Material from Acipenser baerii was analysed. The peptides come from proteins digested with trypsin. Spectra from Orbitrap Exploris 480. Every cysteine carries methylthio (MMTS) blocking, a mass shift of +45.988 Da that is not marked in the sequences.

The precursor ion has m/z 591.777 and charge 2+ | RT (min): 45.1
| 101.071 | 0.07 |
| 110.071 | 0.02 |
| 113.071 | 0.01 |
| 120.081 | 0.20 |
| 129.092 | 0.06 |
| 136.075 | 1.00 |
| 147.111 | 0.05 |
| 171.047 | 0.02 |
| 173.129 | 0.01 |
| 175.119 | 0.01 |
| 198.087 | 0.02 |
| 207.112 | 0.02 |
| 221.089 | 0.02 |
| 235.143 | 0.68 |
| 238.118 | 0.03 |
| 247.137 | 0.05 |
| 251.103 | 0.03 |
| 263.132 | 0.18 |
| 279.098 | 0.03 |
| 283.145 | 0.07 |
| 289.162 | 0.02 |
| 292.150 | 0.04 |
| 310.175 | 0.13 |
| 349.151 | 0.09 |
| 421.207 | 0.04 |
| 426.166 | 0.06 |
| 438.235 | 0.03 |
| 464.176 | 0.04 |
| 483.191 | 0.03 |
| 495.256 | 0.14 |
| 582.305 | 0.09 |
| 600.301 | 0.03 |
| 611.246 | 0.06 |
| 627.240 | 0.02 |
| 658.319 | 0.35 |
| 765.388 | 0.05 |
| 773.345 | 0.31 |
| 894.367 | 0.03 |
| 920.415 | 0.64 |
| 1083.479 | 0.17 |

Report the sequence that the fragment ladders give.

Precursor m/z = 591.777, charge = 2+, neutral mass = 1181.539 Da.

y-ion series, C-terminus onward, starting at 19.018 (water plus a proton):
y1 147.111: +128.093 = K
y2 310.175: +163.064 = Y
y3 438.235: +128.060 = Q
y4 495.256: +57.021 = G
y5 658.319: +163.063 = Y
y6 773.345: +115.026 = D
y7 920.415: +147.070 = F
y8 1083.479: +163.064 = Y
What remains between the final y ion and the whole peptide (MH+)? 99.07 = V

Match: VYFDYGQYK, calculated mass 1181.539 Da.

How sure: 99%
Peak annotations: 101.071 = Q immonium | 120.081 = F immonium | 136.075 = Y immonium | 147.111 = y1 | 235.143 = a2 | 251.103 = int DY-CO | 279.098 = int DY | 310.175 = y2 | 349.151 = int YGQ | 421.207 = y3-NH3 | 426.166 = int YFD | 438.235 = y3 | 464.176 = int DYGQ | 495.256 = y4 | 658.319 = y5 | 773.345 = y6 | 920.415 = y7 | 1083.479 = y8